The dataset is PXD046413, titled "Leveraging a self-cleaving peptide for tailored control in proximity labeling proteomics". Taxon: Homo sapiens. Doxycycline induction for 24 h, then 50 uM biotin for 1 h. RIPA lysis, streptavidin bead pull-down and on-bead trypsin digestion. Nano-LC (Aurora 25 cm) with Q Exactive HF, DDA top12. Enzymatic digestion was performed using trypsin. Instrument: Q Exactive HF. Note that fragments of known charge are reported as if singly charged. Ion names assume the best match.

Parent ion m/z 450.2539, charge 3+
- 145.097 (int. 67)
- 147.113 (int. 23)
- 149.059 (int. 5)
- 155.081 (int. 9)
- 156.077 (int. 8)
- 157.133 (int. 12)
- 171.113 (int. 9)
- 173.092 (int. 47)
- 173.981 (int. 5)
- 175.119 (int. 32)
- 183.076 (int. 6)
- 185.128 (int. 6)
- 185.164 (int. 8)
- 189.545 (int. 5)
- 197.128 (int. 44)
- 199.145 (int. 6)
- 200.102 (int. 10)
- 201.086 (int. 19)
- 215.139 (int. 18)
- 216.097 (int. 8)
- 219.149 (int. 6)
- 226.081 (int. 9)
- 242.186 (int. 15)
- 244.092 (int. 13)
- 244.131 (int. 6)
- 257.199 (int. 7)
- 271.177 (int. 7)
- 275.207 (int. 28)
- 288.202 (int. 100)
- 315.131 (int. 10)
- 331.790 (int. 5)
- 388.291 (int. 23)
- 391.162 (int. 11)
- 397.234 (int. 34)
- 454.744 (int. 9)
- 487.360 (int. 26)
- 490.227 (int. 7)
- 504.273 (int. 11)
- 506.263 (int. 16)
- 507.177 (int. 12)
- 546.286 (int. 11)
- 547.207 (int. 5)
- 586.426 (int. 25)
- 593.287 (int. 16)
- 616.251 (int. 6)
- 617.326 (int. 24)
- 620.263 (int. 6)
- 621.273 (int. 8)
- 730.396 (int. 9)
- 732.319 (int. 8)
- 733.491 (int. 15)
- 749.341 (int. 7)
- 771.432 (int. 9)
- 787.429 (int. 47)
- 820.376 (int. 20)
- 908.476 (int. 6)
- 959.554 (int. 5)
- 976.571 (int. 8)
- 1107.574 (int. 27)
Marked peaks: {"a2": 145.097, "b2": 173.092, "y2": 275.207, "y4": 487.360, "y5": 586.426, "y3": 388.291, "y1": 147.113, "y6": 733.491, "NEF internal": 391.162, "AEN internal": 315.131, "b2-H2O": 155.081, "y8": 976.571, "NEFV internal": 490.227, "y2-H2O": 257.199, "b6": 616.251, "b3": 244.131, "y8-NH3": 959.554}
Ranking:
1. TAAENEFVVLKK, fairly confident
2. ATAENEFVVLKK, doubtful
Monoisotopic mass: 1347.7398 Da; Precursor error: +0.0 ppm; Backbone bonds with an ion: 9 of 11; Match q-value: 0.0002; Peptide ends: one end was not made by the enzyme; Order taken from the database: T1-A2, N5-E6